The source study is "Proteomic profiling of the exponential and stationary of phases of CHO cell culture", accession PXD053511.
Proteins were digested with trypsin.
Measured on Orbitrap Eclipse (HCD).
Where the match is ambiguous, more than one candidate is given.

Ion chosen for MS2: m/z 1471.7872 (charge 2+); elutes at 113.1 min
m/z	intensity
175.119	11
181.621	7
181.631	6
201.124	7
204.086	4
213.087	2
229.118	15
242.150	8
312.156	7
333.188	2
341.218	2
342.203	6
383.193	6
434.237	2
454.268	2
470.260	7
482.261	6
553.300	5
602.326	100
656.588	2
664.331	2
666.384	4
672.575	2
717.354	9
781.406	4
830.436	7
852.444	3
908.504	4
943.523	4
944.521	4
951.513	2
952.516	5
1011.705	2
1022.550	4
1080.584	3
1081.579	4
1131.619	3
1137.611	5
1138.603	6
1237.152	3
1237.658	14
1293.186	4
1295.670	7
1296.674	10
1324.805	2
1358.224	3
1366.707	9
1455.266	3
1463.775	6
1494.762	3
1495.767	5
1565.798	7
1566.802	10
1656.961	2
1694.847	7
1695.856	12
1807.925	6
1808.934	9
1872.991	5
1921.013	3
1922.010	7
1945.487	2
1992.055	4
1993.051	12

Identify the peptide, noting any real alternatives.
DLLQPDVAVALLEAQAGTGHIIDPATSAR
Match confidence: 99%
Close rivals: none in contention

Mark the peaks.
175.119 [y(1)+], 333.188 [y(3)+], 434.237 [y(4)+], 602.326 [y(6)+], 717.354 [y(7)+], 830.436 [y(8)+], 943.523 [y(9)+], 1080.584 [y(10)+], 1137.611 [y(11)+], 1295.670 [y(13)+], 1366.707 [y(14)+], 1494.762 [y(15)+], 1565.798 [y(16)+], 1694.847 [y(17)+], 1807.925 [y(18)+], 1921.013 [y(19)+], 1992.055 [y(20)+], 1081.579 [y(22)++], 1237.152 [y(25)++], 229.118 [b(2)+], 342.203 [b(3)+], 470.260 [b(4)+], 781.406 [b(7)+], 852.444 [b(8)+], 951.513 [b(9)+], 1022.550 [b(10)+], 664.331 [b(6)-H2O+], 1296.674 [b(26)-H2O++], 201.124 [a(2)+], 213.087 [int(PD)], 242.150 [int(LQ)], 312.156 [int(PDV)], 341.218 [int(VAVA)], 383.193 [int(PDVA)], 482.261 [int(PDVAV)], 553.300 [int(PDVAVA)], 944.521 [y(9)+ isotope], 1495.767 [y(15)+ isotope], 1566.802 [y(16)+ isotope], 1695.856 [y(17)+ isotope], 1808.934 [y(18)+ isotope]

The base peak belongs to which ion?
Ion: y(6)+. m/z: 602.326. Corresponds to the last 6 residues (PATSAR), charge 1+.

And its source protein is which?
Plectin (PLEC, Q9JI55), residues 2973 to 3001 (other genes whose proteins hold it: 2).